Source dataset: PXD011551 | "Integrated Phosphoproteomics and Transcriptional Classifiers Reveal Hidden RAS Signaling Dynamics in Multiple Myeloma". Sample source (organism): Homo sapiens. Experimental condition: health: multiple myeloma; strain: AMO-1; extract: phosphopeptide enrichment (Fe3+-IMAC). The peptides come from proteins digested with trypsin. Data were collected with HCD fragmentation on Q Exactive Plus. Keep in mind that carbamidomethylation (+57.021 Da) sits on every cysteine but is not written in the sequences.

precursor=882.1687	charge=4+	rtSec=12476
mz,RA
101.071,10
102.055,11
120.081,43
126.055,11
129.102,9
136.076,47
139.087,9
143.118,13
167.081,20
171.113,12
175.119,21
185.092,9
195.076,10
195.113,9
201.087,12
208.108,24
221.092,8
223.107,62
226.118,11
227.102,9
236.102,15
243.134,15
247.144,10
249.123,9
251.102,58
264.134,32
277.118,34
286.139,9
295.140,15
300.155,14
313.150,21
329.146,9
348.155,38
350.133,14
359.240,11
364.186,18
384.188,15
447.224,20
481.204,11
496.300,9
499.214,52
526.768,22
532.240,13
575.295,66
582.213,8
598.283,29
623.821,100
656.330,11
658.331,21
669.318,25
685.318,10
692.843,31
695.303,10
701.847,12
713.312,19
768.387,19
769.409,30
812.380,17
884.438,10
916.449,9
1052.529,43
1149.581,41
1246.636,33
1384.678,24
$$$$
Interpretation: SYIEGYVPSQADVAVFEAVSS[Phospho]PPPADLCHALR [good]
PTMs: phosphorylation on S21
Elemental formula: C154H234N39O52PS
Theoretical neutral mass: 3524.6323 Da
Error: +3.8 ppm
Backbone bonds with an ion: 13 of 31
Residues the ladder does not order: S1-Y2, E4-Y6, P8-S21, P24-A25, A30-L31
Fragment ions: {"imm. Q": 101.07, "imm. E": 102.06, "imm. F": 120.08, "imm. Y": 136.08, "int(VA-CO)": 143.12, "int(PS-H2O)": 167.08, "int(VA)": 171.11, "y1+": 175.12, "int(PS)": 185.09, "int(PP)": 195.11, "int(EA)": 201.09, "int(GY)": 221.09, "a2+": 223.11, "int(IE)": 243.13, "int(VF)": 247.14, "int(FE-CO)": 249.12, "b2+": 251.10, "int(FE)": 277.12, "int(ADV)": 286.14, "int(PSQ-H2O)": 295.14, "int(IEG)": 300.16, "int(PSQ)": 313.15, "int(FEA)": 348.16, "int(EGY)": 350.13, "y3+": 359.24, "b3+": 364.19, "int(PSQA)": 384.19, "int(YVPS)": 447.22, "y4+": 496.30, "int(PSQAD)": 499.21, "y9++": 526.77, "b5-H2O+": 532.24, "y10++": 575.30, "int(PSQADV)": 598.28, "y11++": 623.82, "y5+": 656.33, "y12-H3PO4++": 658.33, "a6+": 685.32, "b6-H2O+": 695.30, "y13-H3PO4++": 701.85, "b6+": 713.31, "y6+": 769.41, "b7+": 812.38, "y7+": 884.44, "y9+": 1052.53, "y10+": 1149.58, "y11+": 1246.64}